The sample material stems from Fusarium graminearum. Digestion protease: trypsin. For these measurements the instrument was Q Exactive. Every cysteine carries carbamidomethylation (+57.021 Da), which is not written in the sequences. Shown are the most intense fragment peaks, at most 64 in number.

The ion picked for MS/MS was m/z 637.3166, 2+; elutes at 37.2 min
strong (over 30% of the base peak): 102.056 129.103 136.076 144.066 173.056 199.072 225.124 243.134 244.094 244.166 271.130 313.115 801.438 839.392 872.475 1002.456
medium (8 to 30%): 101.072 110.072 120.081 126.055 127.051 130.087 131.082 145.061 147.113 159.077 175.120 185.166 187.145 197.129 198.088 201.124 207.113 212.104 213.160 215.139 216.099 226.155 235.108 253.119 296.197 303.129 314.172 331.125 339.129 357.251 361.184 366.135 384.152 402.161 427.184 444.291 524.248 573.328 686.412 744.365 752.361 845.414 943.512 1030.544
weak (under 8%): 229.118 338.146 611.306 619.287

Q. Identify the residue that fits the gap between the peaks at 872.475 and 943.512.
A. With a residue mass of 71.037, alanine (A) matches the gap of 71.037.

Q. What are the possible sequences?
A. N(deam)GASAADLESLPK
Match confidence: 99%
Competing matches: n/a

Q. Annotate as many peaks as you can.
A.
m/z 102.056: imm(E)
m/z 129.103: y1-H2O
m/z 130.087: y1-NH3
m/z 145.061: a2
m/z 147.113: y1
m/z 173.056: b2
m/z 216.099: a3
m/z 226.155: y2-H2O
m/z 244.094: b3
m/z 244.166: y2
m/z 303.129: a4
m/z 313.115: b4-H2O
m/z 331.125: b4
m/z 357.251: y3
m/z 384.152: b5-H2O
m/z 402.161: b5
m/z 573.328: y5
m/z 686.412: y6
m/z 801.438: y7
m/z 872.475: y8
m/z 943.512: y9
m/z 1030.544: y10